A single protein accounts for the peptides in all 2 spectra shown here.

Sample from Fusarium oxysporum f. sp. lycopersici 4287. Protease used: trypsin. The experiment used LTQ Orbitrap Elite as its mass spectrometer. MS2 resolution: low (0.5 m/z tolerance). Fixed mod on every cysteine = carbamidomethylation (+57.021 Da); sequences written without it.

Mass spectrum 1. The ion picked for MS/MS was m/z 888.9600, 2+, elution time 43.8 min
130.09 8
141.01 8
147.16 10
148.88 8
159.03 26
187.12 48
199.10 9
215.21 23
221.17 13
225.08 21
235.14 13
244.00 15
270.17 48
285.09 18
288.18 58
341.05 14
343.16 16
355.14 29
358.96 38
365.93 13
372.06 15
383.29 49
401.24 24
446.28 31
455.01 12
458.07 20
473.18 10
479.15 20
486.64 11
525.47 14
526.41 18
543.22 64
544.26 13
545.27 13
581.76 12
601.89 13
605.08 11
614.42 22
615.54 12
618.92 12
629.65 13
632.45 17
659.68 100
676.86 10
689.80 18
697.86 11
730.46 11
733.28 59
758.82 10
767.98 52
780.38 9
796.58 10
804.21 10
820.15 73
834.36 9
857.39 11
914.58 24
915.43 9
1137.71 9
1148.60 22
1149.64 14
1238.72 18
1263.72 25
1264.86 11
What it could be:
1) SVTIIDYAGKDAPGQNK: 99%
Identified fragments: 130.09 y1-NH3 | 147.16 y1 | 187.12 b2 | 270.17 b3-H2O | 288.18 b3 | 383.29 b4-H2O | 401.24 b4 | 446.28 y4 | 543.22 y5 | 544.26 y5 iso1 | 614.42 y6 | 632.45 y12++ | 857.39 y8 | 914.58 y9 | 915.43 y9 iso1 | 1148.60 y11 | 1149.64 y11 iso1 | 1263.72 y12 | 1264.86 y12 iso1

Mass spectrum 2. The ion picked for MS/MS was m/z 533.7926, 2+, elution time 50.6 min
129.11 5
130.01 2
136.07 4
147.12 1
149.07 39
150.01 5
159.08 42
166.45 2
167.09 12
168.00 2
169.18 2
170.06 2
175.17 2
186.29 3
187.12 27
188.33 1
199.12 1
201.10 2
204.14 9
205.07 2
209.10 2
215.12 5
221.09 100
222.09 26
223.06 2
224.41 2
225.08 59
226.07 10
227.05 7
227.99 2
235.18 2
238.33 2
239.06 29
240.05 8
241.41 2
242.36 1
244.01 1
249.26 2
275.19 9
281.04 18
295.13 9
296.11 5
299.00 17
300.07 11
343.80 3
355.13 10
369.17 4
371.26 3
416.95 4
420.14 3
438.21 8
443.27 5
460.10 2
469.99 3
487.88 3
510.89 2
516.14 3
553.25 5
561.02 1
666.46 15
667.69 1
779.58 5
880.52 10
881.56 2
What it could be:
1) SVTIIDYAGK: 99%
Identified fragments: 129.11 y1-H2O | 136.07 imm Y | 147.12 y1 | 159.08 a2 | 169.18 b2-H2O | 187.12 b2 | 204.14 y2 | 275.19 y3 | 438.21 y4 | 553.25 y5 | 666.46 y6 | 779.58 y7 | 880.52 y8 | 881.56 y8 iso1

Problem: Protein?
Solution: Crh-like protein (FOXG_05950, A0A0J9WLB1).

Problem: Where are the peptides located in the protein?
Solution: SVTIIDYAGK (241-250), SVTIIDYAGKDAPGQNK (241-257).

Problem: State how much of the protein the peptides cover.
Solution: The coverage comes to 17 of 429 residues, or 4%.